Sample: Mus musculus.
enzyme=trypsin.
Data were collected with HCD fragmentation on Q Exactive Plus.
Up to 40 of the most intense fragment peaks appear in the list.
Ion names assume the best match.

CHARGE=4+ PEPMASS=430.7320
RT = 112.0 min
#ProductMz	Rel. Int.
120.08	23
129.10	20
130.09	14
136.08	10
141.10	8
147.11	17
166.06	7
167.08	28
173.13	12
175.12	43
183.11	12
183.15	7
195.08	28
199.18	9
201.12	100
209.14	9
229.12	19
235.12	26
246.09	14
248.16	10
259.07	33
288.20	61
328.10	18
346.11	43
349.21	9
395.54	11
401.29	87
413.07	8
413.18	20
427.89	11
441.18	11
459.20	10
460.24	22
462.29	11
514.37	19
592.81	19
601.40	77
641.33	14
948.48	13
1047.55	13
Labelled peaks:
201.12 → a2
120.08 → imm(F)
460.24 → y12^3
129.10 → y1-18
592.81 → y10^2
229.12 → b2
147.11 → y1
130.09 → y1-17
641.33 → y11^2
948.48 → y8
1047.55 → y9
427.89 → y11^3
462.29 → y4
395.54 → y10^3
248.16 → y2
Sequence: DLIPPHVN[Deamidated]FSHLTTK
Est. probability: 0.95
Other contenders: none in contention
Elemental formula: C79H122N20O23 | Cleavages seen: 9 of 14 | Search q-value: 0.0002 | Protein: Sodium-dependent neutral amino acid transporter SLC6A17 (Slc6a17, Q8BJI1) | Species: Mus musculus | Observed mass: 1718.899 Da | Stretches of unproven order: D1-L2, N8-H11, L12-T13